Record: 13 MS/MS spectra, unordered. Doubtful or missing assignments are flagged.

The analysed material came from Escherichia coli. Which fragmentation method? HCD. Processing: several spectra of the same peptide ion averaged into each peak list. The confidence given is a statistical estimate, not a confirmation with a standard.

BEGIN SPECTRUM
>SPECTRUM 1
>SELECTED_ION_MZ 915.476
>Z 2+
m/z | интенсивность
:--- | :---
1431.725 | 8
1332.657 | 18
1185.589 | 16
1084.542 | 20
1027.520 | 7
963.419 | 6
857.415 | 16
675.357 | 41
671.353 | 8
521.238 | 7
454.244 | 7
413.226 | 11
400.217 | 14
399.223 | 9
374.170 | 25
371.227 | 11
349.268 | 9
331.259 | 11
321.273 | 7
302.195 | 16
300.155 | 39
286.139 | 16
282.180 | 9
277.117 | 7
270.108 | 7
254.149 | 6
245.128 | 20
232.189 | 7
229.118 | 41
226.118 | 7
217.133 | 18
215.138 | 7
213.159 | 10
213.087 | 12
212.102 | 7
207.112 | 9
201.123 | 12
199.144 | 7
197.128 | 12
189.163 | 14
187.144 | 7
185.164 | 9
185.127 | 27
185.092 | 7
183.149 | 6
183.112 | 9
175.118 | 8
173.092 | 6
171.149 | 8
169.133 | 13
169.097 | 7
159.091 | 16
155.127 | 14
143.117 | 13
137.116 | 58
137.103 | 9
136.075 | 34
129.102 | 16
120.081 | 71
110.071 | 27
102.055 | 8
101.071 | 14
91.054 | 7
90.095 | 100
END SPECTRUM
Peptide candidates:
* LDAVVFTGGIGENAAMVR[+10.0083] | near certain
Modified residues: a heavy SILAC label on R18
Matched peaks: 185.127: y1+; 671.353: y6+; 857.415: y8+; 1027.520: y10+; 1084.542: y11+; 1185.589: y12+; 1332.657: y13+; 1431.725: y14+; 229.118: b2+; 300.155: b3+; 399.223: b4+; 201.123: a2+; 371.227: a4+; 286.139: int. DAV; 102.055: imm(E); 120.081: imm(F)

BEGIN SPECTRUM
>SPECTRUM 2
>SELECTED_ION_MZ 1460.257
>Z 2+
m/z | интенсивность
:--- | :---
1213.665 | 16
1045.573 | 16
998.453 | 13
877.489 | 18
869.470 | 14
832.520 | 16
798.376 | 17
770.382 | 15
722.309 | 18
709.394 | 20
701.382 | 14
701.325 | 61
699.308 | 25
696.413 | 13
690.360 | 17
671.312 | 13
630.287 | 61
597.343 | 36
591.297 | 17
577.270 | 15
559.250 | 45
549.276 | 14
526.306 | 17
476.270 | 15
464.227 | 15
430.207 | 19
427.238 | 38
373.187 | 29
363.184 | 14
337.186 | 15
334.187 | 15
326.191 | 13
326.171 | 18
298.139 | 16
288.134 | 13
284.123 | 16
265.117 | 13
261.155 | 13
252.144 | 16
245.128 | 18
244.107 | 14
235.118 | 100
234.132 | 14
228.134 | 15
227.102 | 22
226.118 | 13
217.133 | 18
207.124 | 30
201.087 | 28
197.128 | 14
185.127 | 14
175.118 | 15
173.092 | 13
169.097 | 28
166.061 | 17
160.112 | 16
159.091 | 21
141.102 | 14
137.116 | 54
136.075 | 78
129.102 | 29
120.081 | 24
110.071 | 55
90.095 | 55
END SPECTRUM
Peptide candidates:
* AEYTPHVDTGDYIIVLNADK[+8.0142]VAVTGNK[+8.0142] | very likely
Modified residues: a heavy SILAC label on K20 and a heavy SILAC label on K27
Matched peaks: 326.191: y3+; 427.238: y4+; 526.306: y5+; 597.343: y6+; 696.413: y7+; 832.520: y8+; 201.087: b2+; 699.308: b6+; 798.376: b7+; 137.116: y1-H2O+; 252.144: y2-NH3+; 173.092: a2+; 671.312: a6+; 770.382: a7+; 334.187: int. PHV; 110.071: imm(H); 136.075: imm(Y)

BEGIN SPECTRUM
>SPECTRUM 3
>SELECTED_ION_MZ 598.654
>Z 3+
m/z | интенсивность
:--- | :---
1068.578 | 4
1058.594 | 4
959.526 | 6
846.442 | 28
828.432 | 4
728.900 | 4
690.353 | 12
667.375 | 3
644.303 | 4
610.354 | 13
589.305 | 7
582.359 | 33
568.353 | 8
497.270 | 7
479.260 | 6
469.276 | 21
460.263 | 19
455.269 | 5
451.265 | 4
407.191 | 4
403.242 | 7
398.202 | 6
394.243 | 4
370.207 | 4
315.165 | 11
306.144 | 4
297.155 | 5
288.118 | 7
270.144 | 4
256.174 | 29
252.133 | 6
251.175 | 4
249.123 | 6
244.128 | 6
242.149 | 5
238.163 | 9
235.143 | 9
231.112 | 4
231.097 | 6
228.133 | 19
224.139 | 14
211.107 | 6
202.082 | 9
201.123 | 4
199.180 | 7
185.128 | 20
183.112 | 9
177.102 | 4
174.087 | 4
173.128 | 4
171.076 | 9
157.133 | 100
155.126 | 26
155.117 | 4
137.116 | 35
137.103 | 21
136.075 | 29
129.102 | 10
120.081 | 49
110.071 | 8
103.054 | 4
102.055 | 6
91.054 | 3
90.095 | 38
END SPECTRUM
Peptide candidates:
* [+57.0215]-ALLNSM[+57.0215]VIGVTEGFTK | toss-up
* INLTLYRLDEVMEGK | long shot
Matched peaks (first sequence): 242.149: b2+; 469.276: b4+; 129.102: y1-H2O+; 224.139: b2-H2O+; 451.265: b4-H2O+; 102.055: imm(E); 120.081: imm(F)

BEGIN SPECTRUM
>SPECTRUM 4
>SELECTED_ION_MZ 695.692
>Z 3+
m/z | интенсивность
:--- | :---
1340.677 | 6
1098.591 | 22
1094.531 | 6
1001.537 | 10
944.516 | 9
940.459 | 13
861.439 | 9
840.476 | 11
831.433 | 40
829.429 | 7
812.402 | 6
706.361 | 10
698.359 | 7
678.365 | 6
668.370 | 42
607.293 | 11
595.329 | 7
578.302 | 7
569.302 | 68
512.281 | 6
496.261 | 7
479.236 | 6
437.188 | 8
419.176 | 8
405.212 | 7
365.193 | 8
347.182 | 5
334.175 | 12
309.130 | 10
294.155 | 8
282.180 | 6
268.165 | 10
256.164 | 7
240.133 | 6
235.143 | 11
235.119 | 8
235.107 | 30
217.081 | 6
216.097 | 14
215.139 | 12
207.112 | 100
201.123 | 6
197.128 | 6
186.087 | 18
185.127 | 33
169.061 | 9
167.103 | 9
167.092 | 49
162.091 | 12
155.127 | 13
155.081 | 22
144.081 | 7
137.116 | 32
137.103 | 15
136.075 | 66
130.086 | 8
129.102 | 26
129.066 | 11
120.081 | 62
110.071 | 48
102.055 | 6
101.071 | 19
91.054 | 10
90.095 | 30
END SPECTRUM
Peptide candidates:
* SFVAVH[+57.0215]NQPGLYVGQQAR[+57.0215] | very likely
Modified residues: carbamidomethylation on H6 and carbamidomethylation on R18
Matched peaks: 235.107: b2+; 334.175: b3+; 405.212: b4+; 698.359: b6+; 812.402: b7+; 940.459: b8+; 1094.531: b10+; 207.112: a2+; 268.165: int. PGL; 365.193: int. AVH[+57.0215]; 437.188: int. H[+57.0215]NQ; 479.236: int. AVH[+57.0215]N; 101.071: imm(Q); 110.071: imm(H); 120.081: imm(F); 136.075: imm(Y)

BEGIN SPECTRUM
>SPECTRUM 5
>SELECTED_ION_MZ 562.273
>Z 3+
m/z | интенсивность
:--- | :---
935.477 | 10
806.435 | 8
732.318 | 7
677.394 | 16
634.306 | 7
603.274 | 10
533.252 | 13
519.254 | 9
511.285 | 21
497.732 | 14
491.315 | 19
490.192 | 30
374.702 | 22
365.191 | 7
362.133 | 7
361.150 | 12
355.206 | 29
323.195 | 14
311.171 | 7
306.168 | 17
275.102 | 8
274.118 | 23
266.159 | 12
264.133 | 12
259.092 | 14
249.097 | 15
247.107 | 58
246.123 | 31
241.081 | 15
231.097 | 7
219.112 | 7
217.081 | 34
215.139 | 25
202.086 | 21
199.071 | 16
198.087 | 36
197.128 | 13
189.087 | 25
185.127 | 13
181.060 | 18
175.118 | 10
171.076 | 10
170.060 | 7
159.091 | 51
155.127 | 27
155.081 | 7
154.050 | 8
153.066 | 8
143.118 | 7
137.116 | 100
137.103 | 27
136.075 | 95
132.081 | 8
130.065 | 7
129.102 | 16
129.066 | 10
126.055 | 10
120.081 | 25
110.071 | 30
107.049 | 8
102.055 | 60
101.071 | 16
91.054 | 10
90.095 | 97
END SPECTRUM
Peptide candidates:
* QYSELEEEWK[+8.0142]AEK[+8.0142] | near certain
Modified residues: a heavy SILAC label on K10 and a heavy SILAC label on K13
Matched peaks: 155.127: y1+; 355.206: y3+; 491.315: y4+; 677.394: y5+; 806.435: y6+; 935.477: y7+; 137.116: y1-H2O+; 266.159: y2-H2O+; 274.118: b2-H2O+; 275.102: b2-NH3+; 361.150: b3-H2O+; 362.133: b3-NH3+; 490.192: b4-H2O+; 603.274: b5-H2O+; 732.318: b6-H2O+; 101.071: a1+; 264.133: a2+; 102.055: imm(E); 136.075: imm(Y); 159.091: imm(W)

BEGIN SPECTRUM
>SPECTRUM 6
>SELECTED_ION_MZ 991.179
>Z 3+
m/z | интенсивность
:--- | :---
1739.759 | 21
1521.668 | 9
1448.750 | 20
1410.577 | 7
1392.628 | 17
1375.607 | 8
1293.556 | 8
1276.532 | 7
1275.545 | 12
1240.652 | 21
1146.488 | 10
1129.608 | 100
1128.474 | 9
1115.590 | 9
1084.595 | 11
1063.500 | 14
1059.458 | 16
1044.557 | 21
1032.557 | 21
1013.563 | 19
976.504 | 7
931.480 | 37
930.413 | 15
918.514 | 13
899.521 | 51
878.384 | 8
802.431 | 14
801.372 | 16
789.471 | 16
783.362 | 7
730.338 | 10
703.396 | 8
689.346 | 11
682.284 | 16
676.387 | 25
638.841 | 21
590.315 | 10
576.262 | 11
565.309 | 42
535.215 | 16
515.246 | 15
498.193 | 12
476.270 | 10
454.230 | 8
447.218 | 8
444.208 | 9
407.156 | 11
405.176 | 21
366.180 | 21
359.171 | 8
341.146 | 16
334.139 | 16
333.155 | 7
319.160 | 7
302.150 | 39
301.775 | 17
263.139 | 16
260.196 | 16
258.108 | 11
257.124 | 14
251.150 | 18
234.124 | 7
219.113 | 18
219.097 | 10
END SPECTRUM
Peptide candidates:
* IVDAAGRYIEFC[+57.0215]KATFPNELSLSELK | very likely
Modified residues: carbamidomethylation on C12
Matched peaks: 260.196: y2+; 476.270: y4+; 676.387: y6+; 789.471: y7+; 918.514: y8+; 1032.557: y9+; 1129.608: y10+; 565.309: y10++; 638.841: y11++; 1448.750: y13+; 258.108: int. DAA; 341.146: int. PNE; 359.171: int. FPN; 444.208: int. NELS; 454.230: int. PNEL

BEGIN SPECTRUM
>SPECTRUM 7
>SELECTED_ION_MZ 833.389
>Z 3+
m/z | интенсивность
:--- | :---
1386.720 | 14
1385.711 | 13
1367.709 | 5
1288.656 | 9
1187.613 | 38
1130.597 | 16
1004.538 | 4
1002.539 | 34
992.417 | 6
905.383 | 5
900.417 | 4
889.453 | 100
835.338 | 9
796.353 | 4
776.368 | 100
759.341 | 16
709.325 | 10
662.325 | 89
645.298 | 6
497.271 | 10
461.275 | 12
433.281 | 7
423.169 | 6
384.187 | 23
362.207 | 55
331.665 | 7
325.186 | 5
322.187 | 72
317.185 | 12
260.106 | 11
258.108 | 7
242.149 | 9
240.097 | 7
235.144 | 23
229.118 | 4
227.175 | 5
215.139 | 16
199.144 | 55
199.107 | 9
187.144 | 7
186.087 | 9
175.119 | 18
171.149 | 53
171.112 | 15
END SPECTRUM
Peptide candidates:
* VVYVC[+57.0215]S[+79.9663]PNNPTGQLINPQDFR | near certain
Modified residues: carbamidomethylation on C5 and phosphorylation on S6
Matched peaks: 175.119: y1+; 322.187: y2+; 662.325: y5+; 331.665: y5++; 776.368: y6+; 889.453: y7+; 1002.539: y8+; 1130.597: y9+; 1187.613: y10+; 1288.656: y11+; 1385.711: y12+; 199.144: b2+; 362.207: b3+; 461.275: b4+; 645.298: y5-NH3+; 759.341: y6-NH3+; 1367.709: y12-H2O+; 171.149: a2+; 433.281: a4+; 171.112: int. PT-CO; 186.087: int. GQ; 199.107: int. PT; 227.175: int. LI; 242.149: int. QL; 260.106: int. VC[+57.0215]; 325.186: int. INP; 384.187: int. PTGQ; 423.169: int. YVC[+57.0215]; 497.271: int. PTGQL; 1386.720: y12+ isotope

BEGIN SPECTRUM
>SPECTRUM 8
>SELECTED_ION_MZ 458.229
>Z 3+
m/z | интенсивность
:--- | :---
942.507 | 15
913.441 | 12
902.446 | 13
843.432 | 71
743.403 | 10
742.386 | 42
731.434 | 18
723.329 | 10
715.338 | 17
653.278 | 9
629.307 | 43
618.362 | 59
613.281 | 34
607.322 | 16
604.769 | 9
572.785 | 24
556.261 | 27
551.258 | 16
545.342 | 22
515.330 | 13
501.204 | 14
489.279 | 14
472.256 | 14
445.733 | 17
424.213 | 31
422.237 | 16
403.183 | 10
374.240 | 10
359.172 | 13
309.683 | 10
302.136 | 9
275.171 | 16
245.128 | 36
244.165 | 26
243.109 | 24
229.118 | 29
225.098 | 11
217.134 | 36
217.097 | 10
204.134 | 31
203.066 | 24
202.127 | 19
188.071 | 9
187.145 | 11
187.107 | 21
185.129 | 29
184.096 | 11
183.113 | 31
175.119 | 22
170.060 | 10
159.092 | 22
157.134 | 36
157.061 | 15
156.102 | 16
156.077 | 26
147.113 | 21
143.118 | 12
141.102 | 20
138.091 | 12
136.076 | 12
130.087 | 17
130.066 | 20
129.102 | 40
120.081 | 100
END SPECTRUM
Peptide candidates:
* DLSDVTLGQFAGK, carrying a sodium ion in place of a proton (+21.982 Da) at an undetermined site | very likely
Matched peaks: 629.307: y6+; 742.386: y7+; 843.432: y8+; 942.507: y9+; 572.785: y11++; 229.118: b2+; 613.281: b6-H2O+; 302.136: int. SDV; 403.183: int. SDVT; 120.081: imm(F)

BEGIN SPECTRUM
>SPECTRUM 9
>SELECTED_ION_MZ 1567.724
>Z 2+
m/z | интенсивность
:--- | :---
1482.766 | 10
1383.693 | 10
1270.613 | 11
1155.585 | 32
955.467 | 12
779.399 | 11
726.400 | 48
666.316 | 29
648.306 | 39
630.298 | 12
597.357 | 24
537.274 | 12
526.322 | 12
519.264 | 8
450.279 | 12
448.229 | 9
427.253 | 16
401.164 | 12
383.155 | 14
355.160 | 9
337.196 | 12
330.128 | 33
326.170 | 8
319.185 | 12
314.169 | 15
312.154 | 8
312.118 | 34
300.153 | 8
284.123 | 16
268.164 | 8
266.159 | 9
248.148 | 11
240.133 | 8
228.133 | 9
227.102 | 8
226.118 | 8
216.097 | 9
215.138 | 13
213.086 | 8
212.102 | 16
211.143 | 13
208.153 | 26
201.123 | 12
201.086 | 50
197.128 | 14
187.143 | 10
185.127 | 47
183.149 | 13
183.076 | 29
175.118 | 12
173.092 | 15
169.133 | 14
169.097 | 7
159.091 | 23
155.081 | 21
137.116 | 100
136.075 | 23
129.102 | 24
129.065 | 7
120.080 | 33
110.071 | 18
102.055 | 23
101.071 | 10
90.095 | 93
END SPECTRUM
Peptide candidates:
* EAEAK[+57.0215]ELAGWM[+57.0215]C[+57.0215]DVLDSINDEAVIER[+57.0215] | long shot
* EAEAKELAGWM[+57.0215]C[+57.0215]DVLDSINDEAVIE[+57.0215]R[+57.0215] | long shot
* EAEAKELAGWM[+57.0215]C[+57.0215]DVLDSINDE[+57.0215]AVIER[+57.0215] | long shot
* EAEAKELAGWM[+57.0215]C[+57.0215]DVLDSIND[+57.0215]EAVIER[+57.0215] | long shot
Matched peaks (first sequence): 201.086: b2+; 330.128: b3+; 401.164: b4+; 183.076: b2-H2O+; 312.118: b3-H2O+; 383.155: b4-H2O+; 102.055: a1+; 173.092: a2+; 159.091: imm(W)

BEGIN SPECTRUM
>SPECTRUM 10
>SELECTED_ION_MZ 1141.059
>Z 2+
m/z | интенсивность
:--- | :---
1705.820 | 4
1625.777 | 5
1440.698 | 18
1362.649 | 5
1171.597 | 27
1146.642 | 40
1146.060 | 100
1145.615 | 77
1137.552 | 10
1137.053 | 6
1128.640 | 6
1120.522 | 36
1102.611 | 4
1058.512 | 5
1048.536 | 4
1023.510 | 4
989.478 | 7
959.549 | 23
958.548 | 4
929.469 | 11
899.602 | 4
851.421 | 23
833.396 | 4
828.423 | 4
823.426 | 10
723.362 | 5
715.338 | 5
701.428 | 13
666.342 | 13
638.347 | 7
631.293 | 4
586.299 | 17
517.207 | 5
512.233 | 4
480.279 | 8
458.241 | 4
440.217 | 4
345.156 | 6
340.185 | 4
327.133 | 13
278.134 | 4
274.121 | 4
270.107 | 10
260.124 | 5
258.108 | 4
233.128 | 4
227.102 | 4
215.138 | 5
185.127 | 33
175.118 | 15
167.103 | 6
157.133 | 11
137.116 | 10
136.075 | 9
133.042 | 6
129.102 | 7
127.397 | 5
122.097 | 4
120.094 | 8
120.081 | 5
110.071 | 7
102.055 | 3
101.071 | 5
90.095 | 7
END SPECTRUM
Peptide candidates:
* ALER[+10.0083]GEGQPGDIETLEQLC[+57.0215]R | near certain
Modified residues: a heavy SILAC label on R4 and carbamidomethylation on C19
Matched peaks: 175.118: y1+; 185.127: b2+; 480.279: b4+; 666.342: b6+; 723.362: b7+; 851.421: b8+; 1120.522: b11+; 1362.649: b13+; 1705.820: b16+; 157.133: a2+; 638.347: a6+; 823.426: a8+; 270.107: int. PGD; 512.233: int. PGDIE; 101.071: imm(Q); 102.055: imm(E); 133.042: imm(C(cam))

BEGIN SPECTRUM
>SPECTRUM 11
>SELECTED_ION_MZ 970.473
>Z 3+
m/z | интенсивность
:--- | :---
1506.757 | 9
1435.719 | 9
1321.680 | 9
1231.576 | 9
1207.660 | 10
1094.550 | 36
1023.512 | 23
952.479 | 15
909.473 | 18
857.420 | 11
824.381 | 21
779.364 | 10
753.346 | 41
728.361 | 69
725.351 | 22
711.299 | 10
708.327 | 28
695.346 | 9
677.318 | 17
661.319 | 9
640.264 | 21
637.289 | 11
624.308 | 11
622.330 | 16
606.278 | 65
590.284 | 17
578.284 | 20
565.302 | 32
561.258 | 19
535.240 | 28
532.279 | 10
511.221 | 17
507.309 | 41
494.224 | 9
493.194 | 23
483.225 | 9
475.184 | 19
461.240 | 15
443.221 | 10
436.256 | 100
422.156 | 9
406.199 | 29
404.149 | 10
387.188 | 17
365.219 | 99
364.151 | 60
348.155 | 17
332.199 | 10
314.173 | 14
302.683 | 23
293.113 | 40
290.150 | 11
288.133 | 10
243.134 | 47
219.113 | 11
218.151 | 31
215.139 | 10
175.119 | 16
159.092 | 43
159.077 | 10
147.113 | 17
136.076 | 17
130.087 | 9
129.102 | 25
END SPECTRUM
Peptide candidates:
* TGLDAQQTNM[+15.9949]DVIANNLANVSTN[+0.9840]GFKR | very likely
Modified residues: oxidation on M10 and deamidation on N23
Matched peaks: 175.119: y1+; 507.309: y4+; 622.330: y5+; 909.473: y8+; 1023.512: y9+; 1094.550: y10+; 1207.660: y11+; 1321.680: y12+; 1435.719: y13+; 1506.757: y14+; 159.077: b2+; 387.188: b4+

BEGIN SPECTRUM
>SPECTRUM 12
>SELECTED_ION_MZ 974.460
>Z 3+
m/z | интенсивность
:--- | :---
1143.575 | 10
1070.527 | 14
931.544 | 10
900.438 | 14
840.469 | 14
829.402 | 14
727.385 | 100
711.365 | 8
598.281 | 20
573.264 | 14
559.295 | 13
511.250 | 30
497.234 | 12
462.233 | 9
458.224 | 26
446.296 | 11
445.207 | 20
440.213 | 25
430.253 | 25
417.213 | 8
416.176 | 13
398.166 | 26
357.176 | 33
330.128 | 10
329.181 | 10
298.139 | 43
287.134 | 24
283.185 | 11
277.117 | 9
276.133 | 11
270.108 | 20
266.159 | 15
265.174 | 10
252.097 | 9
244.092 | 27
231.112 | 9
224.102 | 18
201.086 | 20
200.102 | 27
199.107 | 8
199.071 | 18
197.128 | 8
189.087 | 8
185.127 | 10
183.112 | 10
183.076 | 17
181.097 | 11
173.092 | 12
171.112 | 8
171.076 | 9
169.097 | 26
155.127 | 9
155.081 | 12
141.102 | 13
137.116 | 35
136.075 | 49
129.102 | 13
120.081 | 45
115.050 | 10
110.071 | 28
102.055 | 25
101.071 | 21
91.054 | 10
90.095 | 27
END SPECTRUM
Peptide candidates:
* ESAQVFDTK[+8.0142]GNESDVYSSEIPAEFQK[+8.0142] | very likely
Modified residues: a heavy SILAC label on K9 and a heavy SILAC label on K26
Matched peaks: 155.127: y1+; 283.185: y2+; 430.253: y3+; 559.295: y4+; 727.385: y6+; 840.469: y7+; 1143.575: y10+; 416.176: b4+; 137.116: y1-H2O+; 265.174: y2-H2O+; 266.159: y2-NH3+; 199.071: b2-H2O+; 270.108: b3-H2O+; 398.166: b4-H2O+; 497.234: b5-H2O+; 102.055: a1+; 189.087: a2+; 287.134: int. SAQ; 298.139: int. PAE; 445.207: int. PAEF; 573.264: int. PAEFQ; 101.071: imm(Q); 120.081: imm(F); 136.075: imm(Y)

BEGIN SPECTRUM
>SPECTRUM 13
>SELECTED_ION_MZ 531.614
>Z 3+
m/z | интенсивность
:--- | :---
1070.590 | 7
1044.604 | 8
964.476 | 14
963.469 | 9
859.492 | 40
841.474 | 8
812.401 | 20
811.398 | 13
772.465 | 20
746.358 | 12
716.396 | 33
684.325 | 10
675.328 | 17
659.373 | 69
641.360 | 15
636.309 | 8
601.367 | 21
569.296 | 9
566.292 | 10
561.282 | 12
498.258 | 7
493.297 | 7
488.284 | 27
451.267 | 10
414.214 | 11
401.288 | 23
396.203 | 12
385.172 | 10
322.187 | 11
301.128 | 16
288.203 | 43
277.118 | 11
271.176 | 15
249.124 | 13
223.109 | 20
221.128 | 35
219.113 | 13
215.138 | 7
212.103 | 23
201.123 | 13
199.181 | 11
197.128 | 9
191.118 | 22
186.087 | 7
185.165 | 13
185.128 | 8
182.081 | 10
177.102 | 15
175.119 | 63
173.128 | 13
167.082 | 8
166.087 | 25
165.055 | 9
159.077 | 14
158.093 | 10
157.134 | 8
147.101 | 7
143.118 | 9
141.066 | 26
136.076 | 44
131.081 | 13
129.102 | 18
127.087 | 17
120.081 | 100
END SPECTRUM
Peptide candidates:
* GT[+43.0058]AFEGKSLEEIIR | near certain
Modified residues: carbamylation on T2
Matched peaks: 175.119: y1+; 288.203: y2+; 401.288: y3+; 659.373: y5+; 859.492: y7+; 1044.604: y9+; 158.093: y1-NH3+; 271.176: y2-NH3+; 641.360: y5-H2O+; 841.474: y7-H2O+; 120.081: imm(F)